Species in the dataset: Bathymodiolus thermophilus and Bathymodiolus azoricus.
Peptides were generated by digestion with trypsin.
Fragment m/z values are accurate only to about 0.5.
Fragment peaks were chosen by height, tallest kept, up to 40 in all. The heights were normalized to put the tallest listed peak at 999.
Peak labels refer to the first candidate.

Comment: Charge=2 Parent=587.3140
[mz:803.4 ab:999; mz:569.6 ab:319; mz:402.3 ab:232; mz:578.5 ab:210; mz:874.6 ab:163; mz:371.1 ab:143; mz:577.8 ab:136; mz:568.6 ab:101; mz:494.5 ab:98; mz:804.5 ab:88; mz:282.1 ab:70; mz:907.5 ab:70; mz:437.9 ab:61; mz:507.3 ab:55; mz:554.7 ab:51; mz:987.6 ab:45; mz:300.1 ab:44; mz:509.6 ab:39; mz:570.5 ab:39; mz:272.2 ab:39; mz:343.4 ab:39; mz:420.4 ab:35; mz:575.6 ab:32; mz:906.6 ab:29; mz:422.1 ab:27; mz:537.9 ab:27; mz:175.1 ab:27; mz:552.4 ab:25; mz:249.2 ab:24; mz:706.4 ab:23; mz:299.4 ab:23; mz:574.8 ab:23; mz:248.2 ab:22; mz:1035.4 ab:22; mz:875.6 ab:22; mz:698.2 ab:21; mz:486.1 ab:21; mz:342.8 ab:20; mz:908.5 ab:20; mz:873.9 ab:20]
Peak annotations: y1+ +R = 175.1; y4+ +SAS = 420.4; y5+ +S = 507.3; y7+ +QA = 706.4; y8+ +P = 803.4; y9+ +A = 874.6; y9++ = 437.9; y10+ +I = 987.6; y10++ = 494.5; y11++ +S = 537.9; b3+ +VSI = 300.1; b4+ +A = 371.1; b3-H2O+ = 282.1; a3+ = 272.2; a4+ = 343.4; y4-H2O+ or y8++ = 402.3; y8+ isotope = 804.5; y9+ isotope = 875.6
Peptide call: VSIAPQASSASR
Assignment confidence: 99%
Close rivals: none
Chemical formula: C48H84N16O18
Theoretical neutral mass: 1172.6149 Da
Intensity explained: 63%
Cleavages seen: 8 of 11
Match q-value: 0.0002
Observed mass: 1172.613 Da
Order not fixed by the main ion series: Q6-A7, S9-S11